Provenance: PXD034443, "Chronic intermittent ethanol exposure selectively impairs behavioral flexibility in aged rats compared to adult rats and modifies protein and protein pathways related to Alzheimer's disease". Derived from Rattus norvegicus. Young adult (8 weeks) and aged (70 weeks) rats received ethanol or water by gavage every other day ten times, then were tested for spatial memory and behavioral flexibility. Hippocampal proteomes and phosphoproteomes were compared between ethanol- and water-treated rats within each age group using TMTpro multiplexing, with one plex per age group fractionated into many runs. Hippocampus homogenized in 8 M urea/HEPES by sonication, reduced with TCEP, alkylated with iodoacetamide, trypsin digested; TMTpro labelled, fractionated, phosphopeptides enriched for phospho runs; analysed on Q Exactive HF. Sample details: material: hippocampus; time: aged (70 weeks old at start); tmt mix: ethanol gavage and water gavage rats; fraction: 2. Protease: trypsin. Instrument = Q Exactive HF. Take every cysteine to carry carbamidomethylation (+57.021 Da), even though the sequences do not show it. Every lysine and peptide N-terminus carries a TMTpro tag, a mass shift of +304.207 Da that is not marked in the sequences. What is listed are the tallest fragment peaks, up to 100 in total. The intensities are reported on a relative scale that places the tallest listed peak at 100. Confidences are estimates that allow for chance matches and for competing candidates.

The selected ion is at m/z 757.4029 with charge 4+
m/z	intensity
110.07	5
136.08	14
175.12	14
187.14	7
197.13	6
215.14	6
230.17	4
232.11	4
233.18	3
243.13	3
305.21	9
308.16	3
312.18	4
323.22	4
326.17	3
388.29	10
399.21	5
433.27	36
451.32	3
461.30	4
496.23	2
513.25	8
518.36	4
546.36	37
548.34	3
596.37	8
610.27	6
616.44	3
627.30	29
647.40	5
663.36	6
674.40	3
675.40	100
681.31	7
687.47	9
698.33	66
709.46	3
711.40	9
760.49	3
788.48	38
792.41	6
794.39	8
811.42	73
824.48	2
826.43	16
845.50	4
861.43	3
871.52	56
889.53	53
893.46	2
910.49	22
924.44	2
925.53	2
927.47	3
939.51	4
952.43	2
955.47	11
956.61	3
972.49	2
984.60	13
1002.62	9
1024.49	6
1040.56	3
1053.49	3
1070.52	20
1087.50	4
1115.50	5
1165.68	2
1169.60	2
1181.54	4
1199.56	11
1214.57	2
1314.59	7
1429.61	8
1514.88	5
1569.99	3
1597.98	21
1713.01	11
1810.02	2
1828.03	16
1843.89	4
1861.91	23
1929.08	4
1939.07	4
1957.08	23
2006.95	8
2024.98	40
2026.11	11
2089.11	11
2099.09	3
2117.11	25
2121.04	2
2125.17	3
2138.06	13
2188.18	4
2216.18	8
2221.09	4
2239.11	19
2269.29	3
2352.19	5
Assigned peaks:
- 175.12: y1
- 312.18: y2
- 399.21: y3
- 513.25: y4
- 627.30: y5
- 698.33: y6
- 811.42: y7
- 910.49: y8
- 1070.52: y9
- 1199.56: y10
- 1314.59: y11
- 1429.61: y12
- 1861.91: y13
- 2024.98: y14
- 2138.06: y15
- 2239.11: y16
- 2352.19: y17
- 433.27: b1
- 546.36: b2
- 675.40: b3
- 788.48: b4
- 889.53: b5
- 1002.62: b6
- 1165.68: b7
- 1597.98: b8
- 1713.01: b9
- 1828.03: b10
- 1957.08: b11
- 2117.11: b12
- 2216.18: b13
- 496.23: y4-NH3
- 610.27: y5-NH3
- 681.31: y6-NH3
- 794.39: y7-NH3
- 893.46: y8-NH3
- 1053.49: y9-NH3
- 1181.54: y10-H2O
- 1843.89: y13-H2O
- 2006.95: y14-H2O
- 2121.04: y15-NH3
- 2221.09: y16-H2O
- 871.52: b5-H2O
- 984.60: b6-H2O
- 1810.02: b10-H2O
- 1939.07: b11-H2O
- 2099.09: b12-H2O
- 518.36: a2
- 647.40: a3
- 760.49: a4
- 1569.99: a8
- 1929.08: a11
- 2089.11: a12
- 2188.18: a13
- 187.14: int IT-CO
- 197.13: int IT-H2O
- 215.14: int IT
- 243.13: int IE
- 548.34: int KD
- 596.37: int YK
- 663.36: int KDD
- 709.46: int IYK
- 711.40: int YKD
- 792.41: int KDDE
- 824.48: int IYKD
- 826.43: int YKDD
- 110.07: imm H
- 136.08: imm Y
- 305.21: intact tag
Candidates:
1. QIEITIYKDDECVLANNSHR - 0.99
Elemental formula: C118[13C]14H214N32[15N]4O42S
Error: +1.2 ppm
Bonds covered: 19 of 19
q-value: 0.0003
Precursor neutral mass: 3025.582 Da
Stretches of unproven order: none